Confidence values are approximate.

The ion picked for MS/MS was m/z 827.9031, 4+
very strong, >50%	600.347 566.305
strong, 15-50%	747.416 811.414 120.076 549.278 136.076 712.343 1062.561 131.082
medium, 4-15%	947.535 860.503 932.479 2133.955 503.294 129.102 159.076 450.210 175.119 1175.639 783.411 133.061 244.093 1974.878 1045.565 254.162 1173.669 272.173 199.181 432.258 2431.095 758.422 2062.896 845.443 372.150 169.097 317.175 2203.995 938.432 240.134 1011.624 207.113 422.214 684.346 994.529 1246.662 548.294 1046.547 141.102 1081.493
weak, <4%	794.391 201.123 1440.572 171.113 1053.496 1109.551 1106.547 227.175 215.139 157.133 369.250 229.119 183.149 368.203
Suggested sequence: SADGGVSATTTANPGDPLQANVAIDSLFPAASVR plus a potassium ion in place of a proton (+37.956 Da), site not determined
How sure: possible, 40%
Neutral mass: 3307.583 Da
Peak assignments: 600.347: y6, 747.416: y7, 1062.561: y10, 131.082: a2, 947.535: y9, 860.503: y8, 2133.955: b23, 503.294: y5, 159.076: b2, 175.119: y1, 1175.639: y11, 244.093: int. ADG, 432.258: y4, 2431.095: b26-H2O, 2062.896: b22, 240.134: int. PAA, 1246.662: y12, 1440.572: b16

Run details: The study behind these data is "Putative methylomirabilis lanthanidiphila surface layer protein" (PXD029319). Species sampled: Candidatus Methylomirabilis lanthanidiphila. The sample: material: enriched S-layer patches from bioreactor enrichment culture; medium: nitrite mineral medium with methane; extract: S-layer enrichment (SDS boiling, ultracentrifugation). Enzyme used for proteolysis: trypsin. MS/MS acquired on Q Exactive.